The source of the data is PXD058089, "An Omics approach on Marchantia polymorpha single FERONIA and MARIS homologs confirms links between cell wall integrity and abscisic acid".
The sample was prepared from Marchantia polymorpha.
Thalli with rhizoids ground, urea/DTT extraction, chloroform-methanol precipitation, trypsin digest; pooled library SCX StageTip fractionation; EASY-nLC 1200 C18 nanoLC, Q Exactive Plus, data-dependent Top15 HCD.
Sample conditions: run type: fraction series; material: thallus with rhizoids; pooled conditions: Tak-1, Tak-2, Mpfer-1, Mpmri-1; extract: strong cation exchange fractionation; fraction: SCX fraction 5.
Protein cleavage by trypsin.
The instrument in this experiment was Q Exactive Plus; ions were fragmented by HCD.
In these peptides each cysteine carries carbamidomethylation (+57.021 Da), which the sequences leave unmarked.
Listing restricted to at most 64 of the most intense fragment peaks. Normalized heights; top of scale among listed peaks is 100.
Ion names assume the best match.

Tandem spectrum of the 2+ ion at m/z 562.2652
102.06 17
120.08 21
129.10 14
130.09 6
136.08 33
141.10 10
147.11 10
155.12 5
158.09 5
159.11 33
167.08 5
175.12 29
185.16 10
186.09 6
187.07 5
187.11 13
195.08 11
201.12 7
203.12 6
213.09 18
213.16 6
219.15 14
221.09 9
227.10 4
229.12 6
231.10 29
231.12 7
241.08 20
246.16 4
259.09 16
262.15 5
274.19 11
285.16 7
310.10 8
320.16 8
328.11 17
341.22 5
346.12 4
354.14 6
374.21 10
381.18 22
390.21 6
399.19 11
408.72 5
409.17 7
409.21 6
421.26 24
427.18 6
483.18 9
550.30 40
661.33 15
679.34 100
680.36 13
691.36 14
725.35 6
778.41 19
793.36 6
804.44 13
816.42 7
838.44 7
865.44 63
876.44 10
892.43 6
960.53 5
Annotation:
a1+	102.06
Imm-F	120.08
y1-NH3+	158.09
int SV-CO	159.11
y1+	175.12
int SV	187.11
int VE-CO	201.12
int VE	229.12
a2+	231.10
b2-H2O+	241.08
b2+	259.09
y2+	274.19
b3-H2O+	328.11
b3+	346.12
y3+	421.26
b4-H2O+	427.18
y4+	550.30
y5-H2O+	661.33
y5+	679.34
y6+	778.41
y7+	865.44
Top candidate: EESVEEFVR (99%)
Modified residues: none
Chemical formula: C48H74N12O19
Precursor error: -3.1 ppm
Neutral mass: 1122.516 Da
Residues the ladder does not order: none
Another precursor seems to contribute: DTHEPTGEPESLWGK (3+, m/z 561.59): y1+ 147.11, b3+ 354.14, y3+ 390.21, b4+ 483.18, y7+ 816.42